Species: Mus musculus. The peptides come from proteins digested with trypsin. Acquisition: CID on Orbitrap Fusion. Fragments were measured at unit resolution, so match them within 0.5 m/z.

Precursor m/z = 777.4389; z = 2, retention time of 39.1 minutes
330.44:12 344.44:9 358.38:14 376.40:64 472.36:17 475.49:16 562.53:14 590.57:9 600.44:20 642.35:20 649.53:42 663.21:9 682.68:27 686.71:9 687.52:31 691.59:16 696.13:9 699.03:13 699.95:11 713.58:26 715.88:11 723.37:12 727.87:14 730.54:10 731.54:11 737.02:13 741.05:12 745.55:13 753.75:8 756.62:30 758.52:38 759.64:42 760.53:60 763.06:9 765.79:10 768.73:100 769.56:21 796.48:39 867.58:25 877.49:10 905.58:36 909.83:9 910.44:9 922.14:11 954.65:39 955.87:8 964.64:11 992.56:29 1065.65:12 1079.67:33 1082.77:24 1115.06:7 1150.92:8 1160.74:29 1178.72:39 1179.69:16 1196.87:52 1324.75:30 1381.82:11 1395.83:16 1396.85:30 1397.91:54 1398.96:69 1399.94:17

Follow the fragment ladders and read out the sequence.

Precursor neutral mass is 1552.863 Da (m/z 777.4389, charge state 2+).

We read the y series from the C-terminus, starting from water plus a proton (19.018):
y1 376.40: +357.38 = K(+229.16)
y2 475.49: +99.09 = V
y3 562.53: +87.04 = S
y4 649.53: +87.00 = S
y5 796.48: +146.95 = F
y6 867.58: +71.10 = A
y7 954.65: +87.07 = S
y8 1082.77: +128.12 = Q
y9 1196.87: +114.10 = N
Spacing between the final y ion and MH+: 357.00 = Q with the terminal +229.16

b series (read from the N-terminus; start 1.007, a proton):
b1 358.38: +357.37 = Q with the terminal +229.16
b2 472.36: +113.98 = N
b3 600.44: +128.08 = Q
b4 687.52: +87.08 = S
b5 758.52: +71.00 = A
b6 905.58: +147.06 = F
b7 992.56: +86.98 = S
b8 1079.67: +87.11 = S
b9 1178.72: +99.05 = V
Going from the last b ion to the whole peptide (MH+ minus water): 357.14 = K(+229.16)

The match is the peptide [TMT6plex]-QNQSAFSSVK[TMT6plex]. Its calculated mass is 1552.862 Da.

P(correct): 99%
Assigned peaks:
330.44,a1
358.38,b1
376.40,y1
472.36,b2
475.49,y2
562.53,y3
600.44,b3
649.53,y4
687.52,b4
730.54,a5
758.52,b5
768.73,precursor-H2O++
796.48,y5
867.58,y6
905.58,b6
954.65,y7
964.64,a7
992.56,b7
1065.65,y8-NH3
1079.67,b8
1082.77,y8
1160.74,b9-H2O
1178.72,b9
1196.87,y9